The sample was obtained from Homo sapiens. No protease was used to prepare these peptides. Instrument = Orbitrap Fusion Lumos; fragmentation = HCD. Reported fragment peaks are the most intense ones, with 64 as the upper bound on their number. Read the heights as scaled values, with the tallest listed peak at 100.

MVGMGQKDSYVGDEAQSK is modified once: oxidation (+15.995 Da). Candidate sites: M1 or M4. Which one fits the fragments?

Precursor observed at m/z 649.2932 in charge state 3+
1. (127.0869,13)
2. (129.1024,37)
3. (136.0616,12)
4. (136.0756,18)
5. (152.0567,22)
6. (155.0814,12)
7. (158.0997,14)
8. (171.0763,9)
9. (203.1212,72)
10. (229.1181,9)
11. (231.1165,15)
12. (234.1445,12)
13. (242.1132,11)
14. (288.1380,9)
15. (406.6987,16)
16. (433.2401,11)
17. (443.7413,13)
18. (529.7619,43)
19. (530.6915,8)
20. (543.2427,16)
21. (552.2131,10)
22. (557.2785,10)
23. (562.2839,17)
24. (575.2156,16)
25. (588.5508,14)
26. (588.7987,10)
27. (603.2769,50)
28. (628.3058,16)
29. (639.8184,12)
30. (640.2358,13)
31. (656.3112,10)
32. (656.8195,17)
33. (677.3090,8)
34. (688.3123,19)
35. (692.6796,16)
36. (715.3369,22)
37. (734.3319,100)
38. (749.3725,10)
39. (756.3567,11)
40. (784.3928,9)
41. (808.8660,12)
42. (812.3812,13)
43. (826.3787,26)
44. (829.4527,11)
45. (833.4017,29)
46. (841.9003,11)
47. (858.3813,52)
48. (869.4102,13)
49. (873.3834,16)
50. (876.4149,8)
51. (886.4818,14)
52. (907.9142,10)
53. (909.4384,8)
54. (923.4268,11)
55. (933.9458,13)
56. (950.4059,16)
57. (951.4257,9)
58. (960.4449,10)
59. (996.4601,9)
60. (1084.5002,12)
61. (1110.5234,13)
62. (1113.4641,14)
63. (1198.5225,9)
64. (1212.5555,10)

On the basis of b2 at 231.1165, y16^2+ at 858.3813 and y17^2+ at 907.9142, the site that fits is M4, not M1. The modification is located at M4, i.e. MVGM(+15.99)GQKDSYVGDEAQSK.

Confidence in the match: 99%
What each peak is: {"234.14": "y2", "433.24": "y4", "562.28": "y5", "677.31": "y6", "734.33": "y7", "833.40": "y8", "996.46": "y9", "1198.52": "y11", "756.36": "y14^2+", "858.38": "y16^2+", "907.91": "y17^2+", "231.12": "b2", "288.14": "b3", "950.41": "b9", "1113.46": "b10", "129.10": "y1-H2O", "826.38": "y16-CH4SO^2+", "203.12": "a2", "136.08": "Imm-Y"}